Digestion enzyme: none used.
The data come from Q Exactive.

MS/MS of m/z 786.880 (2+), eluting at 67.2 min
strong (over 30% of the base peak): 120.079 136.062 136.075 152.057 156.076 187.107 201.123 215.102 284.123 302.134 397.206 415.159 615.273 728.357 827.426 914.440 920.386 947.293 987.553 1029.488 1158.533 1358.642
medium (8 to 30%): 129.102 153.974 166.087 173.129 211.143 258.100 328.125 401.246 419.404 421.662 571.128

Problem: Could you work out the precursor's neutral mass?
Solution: Multiplying (m/z − 1.00728) by 2 gives a neutral mass of 1571.745 Da.

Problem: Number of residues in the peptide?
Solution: It contains 15 residues.

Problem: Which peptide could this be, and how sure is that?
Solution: DVSIEDSVISLSGDH [near certain]

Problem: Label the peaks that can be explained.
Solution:
156.08 → y1
173.13 → internal SI-CO
187.11 → a2
201.12 → internal SI
215.10 → b2
284.12 → b3-H2O
302.13 → b3
328.13 → y3
397.21 → b4-H2O
415.16 → y4
615.27 → y6
728.36 → y7
827.43 → y8
1029.49 → y10
1158.53 → y11
1358.64 → y13

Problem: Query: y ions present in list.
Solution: y1, y3, y4, y6, y7, y8, y10, y11 and y13.

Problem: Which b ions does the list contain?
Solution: b2 and b3.

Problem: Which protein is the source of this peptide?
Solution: Superoxide dismutase [Cu-Zn] (SOD1, P00441), residues 97 to 111.

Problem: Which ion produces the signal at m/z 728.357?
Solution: Ion: y7. m/z: 728.357. Corresponds to the last 7 residues (ISLSGDH), charge 1+.